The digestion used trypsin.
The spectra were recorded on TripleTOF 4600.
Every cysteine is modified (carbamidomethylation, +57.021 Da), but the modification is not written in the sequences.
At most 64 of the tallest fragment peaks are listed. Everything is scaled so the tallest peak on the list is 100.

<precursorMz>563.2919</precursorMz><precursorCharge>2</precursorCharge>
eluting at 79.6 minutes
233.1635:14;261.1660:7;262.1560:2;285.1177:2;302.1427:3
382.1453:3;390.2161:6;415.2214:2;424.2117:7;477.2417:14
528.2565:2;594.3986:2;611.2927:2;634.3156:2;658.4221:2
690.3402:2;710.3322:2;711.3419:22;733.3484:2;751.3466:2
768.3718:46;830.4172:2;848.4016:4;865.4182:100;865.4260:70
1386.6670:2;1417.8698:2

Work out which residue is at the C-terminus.
Arginine (R)

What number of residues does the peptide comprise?
Number of residues: 11.

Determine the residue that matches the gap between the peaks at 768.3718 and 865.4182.
Gap: 97.0464 | Match: proline (P) | Residue mass: 97.0528

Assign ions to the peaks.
{"262.1560": "y2", "390.2161": "y4", "477.2417": "y5", "711.3419": "y7", "768.3718": "y8", "865.4182": "y9", "261.1660": "b2", "751.3466": "y8-NH3", "848.4016": "y9-NH3", "424.2117": "y9-H2O(2+)", "233.1635": "a2"}

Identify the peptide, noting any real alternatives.
FLPGFSSGASR - 0.99

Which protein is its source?
Vitellogenin B1 (vtg b1, Q7SZF6), residues 499 to 509 (other genes whose proteins hold it: 3).

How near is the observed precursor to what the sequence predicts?
Against the calculated m/z of 563.2880, the error is +6.9 ppm.